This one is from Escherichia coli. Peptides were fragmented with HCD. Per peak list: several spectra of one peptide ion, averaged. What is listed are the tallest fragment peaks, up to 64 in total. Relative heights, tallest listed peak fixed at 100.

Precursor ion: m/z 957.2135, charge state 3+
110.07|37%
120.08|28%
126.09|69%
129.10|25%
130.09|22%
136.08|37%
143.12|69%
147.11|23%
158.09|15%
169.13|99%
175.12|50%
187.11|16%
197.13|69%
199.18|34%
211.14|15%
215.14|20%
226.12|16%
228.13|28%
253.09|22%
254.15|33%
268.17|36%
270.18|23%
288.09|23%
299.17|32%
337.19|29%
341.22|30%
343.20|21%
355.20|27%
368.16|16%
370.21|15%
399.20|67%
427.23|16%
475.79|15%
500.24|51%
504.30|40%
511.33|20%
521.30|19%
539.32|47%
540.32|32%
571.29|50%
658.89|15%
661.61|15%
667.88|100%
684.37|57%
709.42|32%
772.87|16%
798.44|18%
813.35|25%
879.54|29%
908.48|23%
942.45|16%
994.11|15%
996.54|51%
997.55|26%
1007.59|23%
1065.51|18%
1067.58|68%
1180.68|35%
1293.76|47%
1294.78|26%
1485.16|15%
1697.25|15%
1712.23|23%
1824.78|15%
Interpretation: GIPVGTLAIGK[+43.0058]AGAANAALLAAQILATHDK (confidence 90%)
Molecular formula: C127H217N37O38; Calculated monoisotopic mass: 2868.6185 Da; Residues the ladder does not order: G1-P3, V4-A8, I9-G10, K11-A18, A22-I24, H28-D29
Peak assignments:
* 110.07 = H immonium
* 129.10 = y1-H2O
* 130.09 = y1-NH3
* 143.12 = a2
* 147.11 = y1
* 254.15 = internal-PVG
* 268.17 = b3
* 343.20 = internal-GTLA
* 355.20 = internal-PVGT
* 370.21 = internal-NAAL
* 399.20 = y3
* 500.24 = y4
* 539.32 = internal-PVGTLA
* 540.32 = internal-PVGTLA isotope
* 571.29 = y5
* 684.37 = y6
* 709.42 = b8
* 879.54 = b10
* 908.48 = y8-NH3
* 996.54 = y9
* 997.55 = y9 isotope
* 1067.58 = y10
* 1180.68 = y11
* 1293.76 = y12
* 1294.78 = y12 isotope